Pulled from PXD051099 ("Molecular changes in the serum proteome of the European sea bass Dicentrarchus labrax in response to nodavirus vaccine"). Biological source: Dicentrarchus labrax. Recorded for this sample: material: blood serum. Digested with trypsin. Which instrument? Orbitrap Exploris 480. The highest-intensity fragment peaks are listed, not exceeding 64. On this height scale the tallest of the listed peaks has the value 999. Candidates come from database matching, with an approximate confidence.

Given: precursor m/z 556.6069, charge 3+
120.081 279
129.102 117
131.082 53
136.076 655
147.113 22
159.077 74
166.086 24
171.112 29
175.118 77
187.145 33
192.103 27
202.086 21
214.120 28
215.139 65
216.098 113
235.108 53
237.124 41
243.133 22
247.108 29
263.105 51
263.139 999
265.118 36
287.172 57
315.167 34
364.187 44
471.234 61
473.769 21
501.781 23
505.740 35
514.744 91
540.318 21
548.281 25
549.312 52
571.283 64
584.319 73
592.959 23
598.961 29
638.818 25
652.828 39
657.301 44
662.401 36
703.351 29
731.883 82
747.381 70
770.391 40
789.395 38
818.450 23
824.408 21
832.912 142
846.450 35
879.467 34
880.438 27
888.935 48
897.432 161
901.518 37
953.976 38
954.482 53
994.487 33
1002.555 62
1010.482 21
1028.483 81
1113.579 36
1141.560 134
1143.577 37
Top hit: FDKEHIGGSGIYTPF
Estimated confidence: secure, 99%
PTMs: none; Chemical formula: C78H110N18O23; Calculated mass: 1666.7991 Da; Cleavages seen: 8 of 14; Observed mass: 1666.799 Da; Peptide ends: one end was not made by the enzyme; Residues whose order the peaks leave open: F1-D2, K3-H5, G7-G10
Ion assignments: 120.08 immonium F | 136.08 immonium Y | 166.09 y1 | 171.11 int IG | 235.11 a2 | 237.12 int YT-CO | 247.11 int YT-H2O | 263.11 b2 | 263.14 y2 | 265.12 int YT | 315.17 int IGGS | 364.19 y3 | 505.74 b10-H2O^2+ | 514.74 b10^2+ | 571.28 b11^2+ | 652.83 b12^2+ | 657.30 b5 | 703.35 b13^2+ | 770.39 b6 | 1010.48 b10-H2O | 1028.48 b10 | 1141.56 b11